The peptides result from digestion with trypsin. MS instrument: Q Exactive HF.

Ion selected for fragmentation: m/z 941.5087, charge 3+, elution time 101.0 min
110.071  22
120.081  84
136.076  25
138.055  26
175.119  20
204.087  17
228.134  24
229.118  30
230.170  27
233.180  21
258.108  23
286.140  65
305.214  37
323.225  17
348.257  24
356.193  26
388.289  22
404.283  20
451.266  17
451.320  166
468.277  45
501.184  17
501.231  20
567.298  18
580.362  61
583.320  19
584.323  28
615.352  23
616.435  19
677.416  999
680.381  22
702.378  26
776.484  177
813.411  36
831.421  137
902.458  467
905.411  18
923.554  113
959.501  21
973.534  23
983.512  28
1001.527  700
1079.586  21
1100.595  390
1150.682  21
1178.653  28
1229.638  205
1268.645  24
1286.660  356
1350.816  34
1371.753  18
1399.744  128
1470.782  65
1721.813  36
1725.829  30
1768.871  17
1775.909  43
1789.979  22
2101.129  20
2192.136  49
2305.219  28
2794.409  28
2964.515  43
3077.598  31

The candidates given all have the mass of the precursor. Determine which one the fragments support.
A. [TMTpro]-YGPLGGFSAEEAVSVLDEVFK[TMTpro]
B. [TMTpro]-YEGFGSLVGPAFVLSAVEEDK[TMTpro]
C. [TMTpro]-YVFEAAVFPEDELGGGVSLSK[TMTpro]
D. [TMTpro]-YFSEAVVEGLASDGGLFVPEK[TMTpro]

D. Looking at matched b and y ions, we get 2 for A, 2 for B, 2 for C and 17 for D.

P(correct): 99%
Fragment assignments: {"y1 +K[TMTpro]": 451.320, "y2 +E": 580.362, "y3 +P": 677.416, "y4 +V": 776.484, "y5 +F": 923.554, "y8 +GGL": 1150.682, "b1 +[TMTpro]-Y": 468.277, "b2 +F": 615.352, "b3 +S": 702.378, "b4 +E": 831.421, "b5 +A": 902.458, "b6 +V": 1001.527, "b7 +V": 1100.595, "b8 +E": 1229.638, "b9 +G": 1286.660, "b10 +L": 1399.744, "b11 +A": 1470.782, "b4-H2O": 813.411, "b6-H2O": 983.512, "b9-H2O": 1268.645, "b15-H2O": 1768.871, "a6": 973.534, "a10": 1371.753, "GGL internal": 228.134, "VE internal": 229.118, "VEG internal": 286.140, "imm. F": 120.081, "imm. Y": 136.076, "tag ion": 305.214}